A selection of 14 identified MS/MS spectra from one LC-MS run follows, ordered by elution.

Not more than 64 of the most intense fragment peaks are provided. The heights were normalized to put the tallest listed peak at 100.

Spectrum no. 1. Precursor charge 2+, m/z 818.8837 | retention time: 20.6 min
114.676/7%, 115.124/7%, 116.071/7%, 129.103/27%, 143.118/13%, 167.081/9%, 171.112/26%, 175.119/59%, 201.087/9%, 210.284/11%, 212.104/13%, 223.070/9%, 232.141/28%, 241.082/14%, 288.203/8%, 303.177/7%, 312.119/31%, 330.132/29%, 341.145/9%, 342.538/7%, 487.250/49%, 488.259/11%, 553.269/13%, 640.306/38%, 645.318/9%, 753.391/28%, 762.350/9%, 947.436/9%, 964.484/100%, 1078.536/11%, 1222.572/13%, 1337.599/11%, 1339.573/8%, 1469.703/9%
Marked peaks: y1 +R 175.119, y2 +Q 303.177, y4 +SY 553.269, y5 +S 640.306, y6 +L 753.391, y8 +PN 964.484, y9 +N 1078.536, y11 +GS 1222.572, y12 +D 1337.599, b2 +VA 171.112, a2 143.118, int(AE) 201.087, int(NP) 212.104
ID: VAEDGSNPNLSSYQR
Certainty: firm
Protein: AP-2 complex subunit alpha (AP1alpha, B7FY75) | Species: Phaeodactylum tricornutum | Order not fixed by the main ion series: V1-A2, G5-S6, P8-N9, S12-Y13

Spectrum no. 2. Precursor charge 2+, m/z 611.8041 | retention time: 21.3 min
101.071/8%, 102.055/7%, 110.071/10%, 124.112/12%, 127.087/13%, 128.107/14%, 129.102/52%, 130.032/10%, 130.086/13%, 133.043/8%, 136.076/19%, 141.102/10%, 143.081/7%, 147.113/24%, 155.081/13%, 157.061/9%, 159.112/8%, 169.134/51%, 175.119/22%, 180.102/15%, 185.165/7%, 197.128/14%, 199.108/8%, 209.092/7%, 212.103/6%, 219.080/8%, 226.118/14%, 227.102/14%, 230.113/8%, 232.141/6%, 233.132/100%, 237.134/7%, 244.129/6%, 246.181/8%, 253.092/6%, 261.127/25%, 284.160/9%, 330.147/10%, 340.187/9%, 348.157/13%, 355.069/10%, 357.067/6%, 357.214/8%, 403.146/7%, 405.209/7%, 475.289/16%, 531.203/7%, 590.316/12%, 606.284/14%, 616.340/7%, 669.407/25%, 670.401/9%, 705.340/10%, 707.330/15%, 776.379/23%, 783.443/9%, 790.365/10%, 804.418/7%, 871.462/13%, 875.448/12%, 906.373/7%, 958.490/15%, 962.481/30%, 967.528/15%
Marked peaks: y1 +K 147.113, y2 +V 246.181, y4 +TQ 475.289, y5 +D 590.316, y6 +D 705.340, y7 +A 776.379, y8 +V 875.448, y9 +S 962.481, b2 +M[+15.9949]I 261.127, b3 +S 348.157, y1-H2O 129.102, y1-NH3 130.086, y3-NH3 357.214, b2-CH4SO 197.128, b3-CH4SO 284.160, b3-H2O 330.147, a2 233.132, int(ADDT) 403.146, immonium Q 101.071
ID: M[+15.9949]ISVADDTQVK
Certainty: firm
Protein: Uncharacterized protein (Rab2, B7G5M5) | Species: Phaeodactylum tricornutum | Order not fixed by the main ion series: M1-I2, T8-Q9

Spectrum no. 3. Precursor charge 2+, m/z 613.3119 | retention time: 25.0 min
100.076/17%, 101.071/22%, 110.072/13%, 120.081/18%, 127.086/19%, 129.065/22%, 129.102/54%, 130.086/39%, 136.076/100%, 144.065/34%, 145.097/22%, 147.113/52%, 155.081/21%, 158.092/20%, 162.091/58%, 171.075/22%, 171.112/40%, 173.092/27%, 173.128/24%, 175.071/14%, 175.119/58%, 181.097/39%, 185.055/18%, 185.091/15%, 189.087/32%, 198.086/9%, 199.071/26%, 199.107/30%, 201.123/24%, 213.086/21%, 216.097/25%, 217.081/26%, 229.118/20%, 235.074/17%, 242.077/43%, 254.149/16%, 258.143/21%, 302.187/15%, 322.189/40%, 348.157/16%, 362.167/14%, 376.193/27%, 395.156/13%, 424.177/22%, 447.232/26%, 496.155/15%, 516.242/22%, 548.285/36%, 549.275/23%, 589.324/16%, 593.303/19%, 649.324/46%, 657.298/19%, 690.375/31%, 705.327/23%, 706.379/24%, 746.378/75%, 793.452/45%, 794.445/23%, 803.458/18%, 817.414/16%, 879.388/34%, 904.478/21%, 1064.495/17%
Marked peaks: y1 +K 147.113, y6 589.324, y7 +T 690.375, y8 +L 803.458, y1-H2O 129.102, y1-NH3 130.086, y2-NH3 258.143, b2-H2O 185.055, b3-H2O 242.077, a2 175.071, immonium Q 101.071, immonium Y 136.076
ID: DSGYLTAATAQK
Certainty: good
Protein: Pyrophosphate--fructose 6-phosphate 1-phosphotransferase (PHATRDRAFT_55126, B7GCG9) | Species: Phaeodactylum tricornutum | Order not fixed by the main ion series: D1-Y4, A7-Q11

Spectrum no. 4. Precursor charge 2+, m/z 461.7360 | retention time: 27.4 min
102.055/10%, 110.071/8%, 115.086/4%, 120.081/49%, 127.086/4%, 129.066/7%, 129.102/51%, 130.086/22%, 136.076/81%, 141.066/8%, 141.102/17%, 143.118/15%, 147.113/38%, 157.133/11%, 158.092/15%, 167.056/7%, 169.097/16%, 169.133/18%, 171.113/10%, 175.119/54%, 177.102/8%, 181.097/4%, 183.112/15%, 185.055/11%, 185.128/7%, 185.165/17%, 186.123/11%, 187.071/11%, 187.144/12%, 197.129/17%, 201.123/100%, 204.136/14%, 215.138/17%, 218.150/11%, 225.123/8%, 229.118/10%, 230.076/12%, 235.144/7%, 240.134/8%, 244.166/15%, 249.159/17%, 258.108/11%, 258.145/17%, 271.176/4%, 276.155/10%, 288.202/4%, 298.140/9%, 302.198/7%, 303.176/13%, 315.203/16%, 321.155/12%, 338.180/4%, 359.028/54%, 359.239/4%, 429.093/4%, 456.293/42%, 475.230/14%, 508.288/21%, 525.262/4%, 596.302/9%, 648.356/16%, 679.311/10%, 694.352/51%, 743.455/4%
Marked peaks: y1 +R 175.119, y2 +Y 338.180, y4 +AV 508.288, y6 +GE 694.352, b2 +DL 229.118, y1-NH3 158.092, y2-NH3 321.155, a2 201.123, a3 258.145, int(GEA) 258.108, immonium E 102.055, immonium Y 136.076
ID: DLGEAVYR
Certainty: good
Protein: Cold-shock domain-containing protein (PTTT1_LOCUS29359, A0A8J9X845) | Species: Phaeodactylum tricornutum | Order not fixed by the main ion series: D1-L2, G3-E4, A5-V6

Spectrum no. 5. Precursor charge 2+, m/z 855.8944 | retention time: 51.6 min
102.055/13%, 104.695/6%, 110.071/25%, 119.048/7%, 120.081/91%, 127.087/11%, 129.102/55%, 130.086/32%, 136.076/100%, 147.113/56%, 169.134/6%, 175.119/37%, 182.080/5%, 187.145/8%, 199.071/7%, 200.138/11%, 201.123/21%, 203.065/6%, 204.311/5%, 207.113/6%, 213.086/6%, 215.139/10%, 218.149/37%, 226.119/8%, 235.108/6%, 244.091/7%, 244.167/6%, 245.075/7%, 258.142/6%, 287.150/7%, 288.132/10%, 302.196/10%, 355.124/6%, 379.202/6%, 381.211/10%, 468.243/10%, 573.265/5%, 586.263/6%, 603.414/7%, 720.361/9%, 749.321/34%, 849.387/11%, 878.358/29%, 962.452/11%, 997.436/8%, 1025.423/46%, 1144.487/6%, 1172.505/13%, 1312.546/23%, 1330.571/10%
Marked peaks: y1 +K 147.113, y2 +A 218.149, y3 +Y 381.211, y4 +S 468.243, y8 962.452, b6 749.321, b7 +E 878.358, b8 +F 1025.423, b9 +F 1172.505, b11 +AS 1330.571, y1-H2O 129.102, y1-NH3 130.086, y2-H2O 200.138, y2-NH3 201.123, b2-NH3 287.150, b11-H2O 1312.546, a8 997.436, int(DS) 203.065, int(YA-CO) 207.113, int(YA) 235.108, int(QD) 244.091, int(DE) 245.075, immonium E 102.055, immonium F 120.081, immonium Y 136.076
ID: FRDSQDEFFASYAK
Certainty: firm
Protein: Plant heme peroxidase family profile domain-containing protein (PHATRDRAFT_47395, B7G386) | Species: Phaeodactylum tricornutum | Order not fixed by the main ion series: F1-D6

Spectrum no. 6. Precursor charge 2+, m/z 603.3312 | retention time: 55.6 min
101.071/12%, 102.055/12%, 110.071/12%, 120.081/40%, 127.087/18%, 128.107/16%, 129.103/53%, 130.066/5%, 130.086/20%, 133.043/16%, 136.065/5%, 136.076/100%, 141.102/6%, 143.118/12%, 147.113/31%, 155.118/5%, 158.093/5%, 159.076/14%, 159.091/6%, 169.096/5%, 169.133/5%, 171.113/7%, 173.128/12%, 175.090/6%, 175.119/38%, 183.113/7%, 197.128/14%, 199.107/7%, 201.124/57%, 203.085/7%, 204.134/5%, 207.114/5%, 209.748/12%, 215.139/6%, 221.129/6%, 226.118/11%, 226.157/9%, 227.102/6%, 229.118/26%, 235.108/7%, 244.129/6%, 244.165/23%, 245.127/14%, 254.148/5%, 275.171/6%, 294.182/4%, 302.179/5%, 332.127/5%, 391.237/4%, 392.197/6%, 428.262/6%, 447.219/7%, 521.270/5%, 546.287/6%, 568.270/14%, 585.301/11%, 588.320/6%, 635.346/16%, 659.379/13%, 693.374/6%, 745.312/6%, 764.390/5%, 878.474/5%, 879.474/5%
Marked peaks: y1 +K 147.113, y2 +P 244.165, y3 +F 391.237, y5 +PF 635.346, y7 +DK 878.474, b2 +DL 229.118, y1-H2O 129.103, y1-NH3 130.086, y4-NH3 521.270, a2 201.124, int(PFF) 392.197, immonium F 120.081, y7 13C 879.474
ID: DLVDKPFFPK
Certainty: firm
Protein: Nucleoside diphosphate kinase (PTTT1_LOCUS2227, A0A8J9X2K0) | Species: Phaeodactylum tricornutum | Order not fixed by the main ion series: D1-L2, D4-K5, P6-F7

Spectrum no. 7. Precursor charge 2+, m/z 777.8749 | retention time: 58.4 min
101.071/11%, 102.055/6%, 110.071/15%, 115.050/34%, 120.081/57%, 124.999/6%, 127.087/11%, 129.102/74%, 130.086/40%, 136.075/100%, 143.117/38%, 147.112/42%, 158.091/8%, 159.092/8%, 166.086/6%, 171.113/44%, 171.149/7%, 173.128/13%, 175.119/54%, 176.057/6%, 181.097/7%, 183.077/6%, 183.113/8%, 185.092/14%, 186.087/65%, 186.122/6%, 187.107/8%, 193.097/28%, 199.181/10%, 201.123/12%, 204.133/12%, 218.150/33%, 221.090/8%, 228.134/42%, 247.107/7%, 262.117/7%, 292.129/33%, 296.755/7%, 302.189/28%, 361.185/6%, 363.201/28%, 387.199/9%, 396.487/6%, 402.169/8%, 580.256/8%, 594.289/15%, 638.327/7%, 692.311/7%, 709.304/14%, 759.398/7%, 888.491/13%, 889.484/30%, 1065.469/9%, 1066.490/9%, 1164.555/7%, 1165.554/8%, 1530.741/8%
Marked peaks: y1 +K 147.112, y2 +A 218.150, y5 +NFD 594.289, y6 +D 709.304, y9 +DQL 1065.469, y10 +V 1164.555, b2 +VA 171.113, b3 +G 228.134, y1-H2O 129.102, y1-NH3 130.086, y2-NH3 201.123, a2 143.117, int(GY-CO) 193.097, int(GY) 221.090, int(NF) 262.117, int(AGY) 292.129, immonium Q 101.071, immonium F 120.081, immonium Y 136.075, y10 13C 1165.554
ID: VAGYVDQLDNFDAK
Certainty: firm
Protein: Clathrin heavy chain (CHC, B7G4Y3) | Species: Phaeodactylum tricornutum | Order not fixed by the main ion series: V1-A2, D6-L8, N10-D12

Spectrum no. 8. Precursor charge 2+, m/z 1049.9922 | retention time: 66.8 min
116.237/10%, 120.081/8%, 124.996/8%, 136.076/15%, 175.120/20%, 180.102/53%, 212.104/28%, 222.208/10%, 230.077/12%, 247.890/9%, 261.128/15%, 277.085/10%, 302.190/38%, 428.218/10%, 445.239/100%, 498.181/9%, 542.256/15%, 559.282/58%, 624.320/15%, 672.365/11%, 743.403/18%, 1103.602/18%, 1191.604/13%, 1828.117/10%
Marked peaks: y4 445.239, y5 +N 559.282, y6 +I 672.365, y7 +A 743.403, b2 +IM[+15.9949] 261.128, y5-NH3 542.256, int(NP) 212.104, int(M[+15.9949]E) 277.085, immonium F 120.081
ID: IM[+15.9949]EEDQFGSGFVAINPNSK
Certainty: good
Order not fixed by the main ion series: I1-M2, E3-V12, P16-K19

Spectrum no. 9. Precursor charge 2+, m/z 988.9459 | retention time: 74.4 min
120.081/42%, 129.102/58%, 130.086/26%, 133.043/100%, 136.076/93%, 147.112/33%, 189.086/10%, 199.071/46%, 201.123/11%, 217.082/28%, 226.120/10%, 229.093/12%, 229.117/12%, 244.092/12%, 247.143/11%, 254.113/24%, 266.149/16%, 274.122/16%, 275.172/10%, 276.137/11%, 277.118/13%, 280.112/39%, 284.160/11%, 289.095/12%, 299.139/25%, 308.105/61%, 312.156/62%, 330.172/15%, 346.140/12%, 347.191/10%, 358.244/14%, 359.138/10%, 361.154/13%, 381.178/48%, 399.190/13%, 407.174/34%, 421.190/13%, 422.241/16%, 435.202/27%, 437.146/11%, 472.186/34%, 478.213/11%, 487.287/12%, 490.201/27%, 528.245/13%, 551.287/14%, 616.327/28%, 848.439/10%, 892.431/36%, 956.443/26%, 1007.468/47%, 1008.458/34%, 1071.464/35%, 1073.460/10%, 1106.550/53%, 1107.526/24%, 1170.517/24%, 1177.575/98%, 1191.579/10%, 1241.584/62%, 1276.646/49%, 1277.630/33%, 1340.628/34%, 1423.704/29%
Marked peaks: y1 +K 147.112, y3 +M[+15.9949]K 422.241, y4 +E 551.287, y7 +FEE 956.443, y8 +D 1071.464, y9 +V 1170.517, y10 +A 1241.584, y11 +V 1340.628, b2 +ES 217.082, b3 +L 330.172, b4 +C[+57.0215] 490.201, y1-H2O 129.102, y1-NH3 130.086, y3-CH4SO 358.244, y4-CH4SO 487.287, y5-CH4SO 616.327, y8-CH4SO 1007.468, y10-CH4SO 1177.575, y11-CH4SO 1276.646, y12-CH4SO 1423.704, b2-H2O 199.071, b3-H2O 312.156, b4-H2O 472.186, a2 189.086, int(SLC[+57.0215]) 361.154, int(C[+57.0215]FV) 407.174, int(LC[+57.0215]F) 421.190, int(C[+57.0215]FVA) 478.213, immonium F 120.081, immonium C(cam) 133.043
ID: ESLC[+57.0215]FVAVDFEEEM[+15.9949]KK
Certainty: good
Order not fixed by the main ion series: E1-S2, F10-E12, M14-K15

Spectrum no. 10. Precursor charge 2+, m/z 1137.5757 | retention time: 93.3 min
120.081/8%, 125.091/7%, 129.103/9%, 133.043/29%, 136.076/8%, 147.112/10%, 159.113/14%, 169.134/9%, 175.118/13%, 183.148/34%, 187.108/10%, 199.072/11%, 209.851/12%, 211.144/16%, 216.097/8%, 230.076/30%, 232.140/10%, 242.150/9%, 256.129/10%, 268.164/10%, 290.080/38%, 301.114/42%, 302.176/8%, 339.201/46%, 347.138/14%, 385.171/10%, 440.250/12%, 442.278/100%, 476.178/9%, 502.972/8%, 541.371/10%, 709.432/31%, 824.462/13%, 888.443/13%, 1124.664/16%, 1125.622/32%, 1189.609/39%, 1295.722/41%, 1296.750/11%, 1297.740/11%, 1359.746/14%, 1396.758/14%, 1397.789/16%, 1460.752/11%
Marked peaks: y1 +R 175.118, y2 +G 232.140, y4 +PI 442.278, y11 1189.609, y13 +GI 1359.746, y14 +T 1460.752, b2 +SV 187.108, b3 +C[+57.0215] 347.138, b4 +E 476.178, y7-CH4SO 709.432, y8-CH4SO 824.462, y11-CH4SO 1125.622, a2 159.113, int(PIG) 268.164, int(PLQ) 339.201, int(PLQT) 440.250, immonium C(cam) 133.043
ID: SVC[+57.0215]EPLQTGITSIDAM[+15.9949]IPIGR
Certainty: good
Protein: ATP synthase subunit alpha, chloroplastic (atpA, A0T0F1) | Species: Phaeodactylum tricornutum | Order not fixed by the main ion series: S1-V2, P5-Q7, G9-I10, T11-I17, P18-I19

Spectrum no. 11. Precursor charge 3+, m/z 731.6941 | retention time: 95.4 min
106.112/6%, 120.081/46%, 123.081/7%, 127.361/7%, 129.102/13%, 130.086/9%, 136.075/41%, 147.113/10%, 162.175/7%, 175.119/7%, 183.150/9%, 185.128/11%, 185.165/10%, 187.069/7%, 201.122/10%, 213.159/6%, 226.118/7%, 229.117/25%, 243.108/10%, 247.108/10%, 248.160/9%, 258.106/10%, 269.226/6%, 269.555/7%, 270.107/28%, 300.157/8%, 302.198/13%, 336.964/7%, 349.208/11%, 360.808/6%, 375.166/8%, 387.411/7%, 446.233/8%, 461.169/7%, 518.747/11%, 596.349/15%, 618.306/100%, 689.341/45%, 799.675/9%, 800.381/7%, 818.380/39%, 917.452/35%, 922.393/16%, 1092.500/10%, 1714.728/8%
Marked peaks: y1 +K 147.113, y2 +T 248.160, y3 +T 349.208, y6 +PGD 618.306, y7 +A 689.341, y8 +E 818.380, y9 +V 917.452, b4 375.166, b9 922.393, b11 +LG 1092.500, y1-H2O 129.102, y1-NH3 130.086, y8-H2O 800.381, int(AL) 185.128, int(IV-CO) 185.165, int(DA) 187.069, int(VE-CO) 201.122, int(IV) 213.159, int(APG) 226.118, int(VE) 229.117, int(M[+15.9949]V) 247.108, int(PGD) 270.107, immonium F 120.081
ID: VAGM[+15.9949]VFDDALGAIVEAPGDTTK
Certainty: good
Protein: PDZ domain-containing protein (PHATRDRAFT_39961, B7GA35) | Species: Phaeodactylum tricornutum | Order not fixed by the main ion series: V1-M4, V5-A9, L10-G11, A12-I13, P17-D19

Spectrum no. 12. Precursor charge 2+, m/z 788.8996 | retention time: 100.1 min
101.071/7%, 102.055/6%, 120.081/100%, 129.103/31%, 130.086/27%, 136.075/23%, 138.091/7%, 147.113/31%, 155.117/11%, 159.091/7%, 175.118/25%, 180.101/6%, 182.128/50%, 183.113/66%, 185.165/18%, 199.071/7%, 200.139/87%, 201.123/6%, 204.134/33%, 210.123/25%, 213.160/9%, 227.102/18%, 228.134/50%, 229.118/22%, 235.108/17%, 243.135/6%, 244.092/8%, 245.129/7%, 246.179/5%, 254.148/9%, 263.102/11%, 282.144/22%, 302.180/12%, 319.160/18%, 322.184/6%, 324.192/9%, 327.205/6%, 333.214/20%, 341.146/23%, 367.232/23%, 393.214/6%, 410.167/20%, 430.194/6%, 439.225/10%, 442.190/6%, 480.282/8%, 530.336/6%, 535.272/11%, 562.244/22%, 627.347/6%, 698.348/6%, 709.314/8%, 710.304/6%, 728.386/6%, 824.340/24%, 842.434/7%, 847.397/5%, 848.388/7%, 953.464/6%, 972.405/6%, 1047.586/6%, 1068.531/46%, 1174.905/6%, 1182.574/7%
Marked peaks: y1 +K 147.113, y2 +V 246.179, y3 +S 333.214, y4 +F 480.282, y5 +F 627.347, y6 +T 728.386, y7 +N 842.434, y9 +PE 1068.531, y10 +N 1182.574, b3 +[-17.0265]-QAV 282.144, y1-H2O 129.103, y1-NH3 130.086, y8-H2O 953.464, a3 254.148, int(NPE) 341.146, int(PENT) 442.190, immonium Q 101.071, immonium E 102.055, immonium F 120.081
ID: [-17.0265]-QAVINPENTFFSVK
Certainty: good
Protein: Chaperone protein dnaK (dnaK, A0T0H7) | Species: Phaeodactylum tricornutum | Order not fixed by the main ion series: Q1-V3, P6-E7

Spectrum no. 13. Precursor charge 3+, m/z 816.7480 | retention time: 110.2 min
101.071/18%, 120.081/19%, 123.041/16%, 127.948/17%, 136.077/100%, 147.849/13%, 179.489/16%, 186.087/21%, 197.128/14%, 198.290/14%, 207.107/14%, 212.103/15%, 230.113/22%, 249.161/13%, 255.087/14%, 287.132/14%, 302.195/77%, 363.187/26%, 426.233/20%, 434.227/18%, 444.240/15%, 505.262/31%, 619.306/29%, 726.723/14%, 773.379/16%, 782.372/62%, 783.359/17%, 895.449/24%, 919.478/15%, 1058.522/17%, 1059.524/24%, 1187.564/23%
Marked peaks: y3 +TDK 363.187, y4 +A 434.227, y5 +A 505.262, y6 +N 619.306, y7 +Y 782.372, y8 +L 895.449, y9 +Y 1058.522, y10 +E 1187.564, b4 444.240, b2-H2O 197.128, b4-H2O 426.233, int(NA) 186.087, int(TQ-H2O) 212.103, int(TQ) 230.113, immonium Q 101.071, immonium Y 136.077
ID: LTQTIGYVGAGTVEYLYNAATDK
Certainty: good
Protein: Acetyl-coa carboxylase (ACC1, B7G7S4) | Species: Phaeodactylum tricornutum | Order not fixed by the main ion series: L1-T4, I5-V13, T21-K23

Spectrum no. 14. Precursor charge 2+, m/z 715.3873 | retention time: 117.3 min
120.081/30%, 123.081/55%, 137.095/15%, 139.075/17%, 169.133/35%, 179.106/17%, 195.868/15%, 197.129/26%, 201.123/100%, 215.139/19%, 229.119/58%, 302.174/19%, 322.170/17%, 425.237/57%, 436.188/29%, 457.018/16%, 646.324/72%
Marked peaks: y3 +C[+57.0215]EK 436.188, y5 +PL 646.324, b2 +DL 229.119, b4-H2O 425.237, a2 201.123, int(LT-H2O) 197.129, int(LT) 215.139
ID: DLLTLIDPLC[+57.0215]EK
Certainty: good
Protein: Uncharacterized protein (PTTT1_LOCUS26709, A0A8J9SAN1) | Species: Phaeodactylum tricornutum | Order not fixed by the main ion series: D1-L2, L3-D7, P8-L9, C10-K12

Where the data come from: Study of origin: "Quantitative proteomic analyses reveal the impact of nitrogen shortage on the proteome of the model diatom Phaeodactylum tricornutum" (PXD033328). Sampled organism(s): Phaeodactylum tricornutum. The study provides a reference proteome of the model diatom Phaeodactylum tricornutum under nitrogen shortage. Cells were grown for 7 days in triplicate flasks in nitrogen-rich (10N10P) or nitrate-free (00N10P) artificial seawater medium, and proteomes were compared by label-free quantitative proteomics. Recorded for this sample: strain: Pt1 CCMP2561; material: cells; time: 7 days. The peptides result from digestion with trypsin. Recorded with HCD fragmentation (instrument: Q Exactive HF).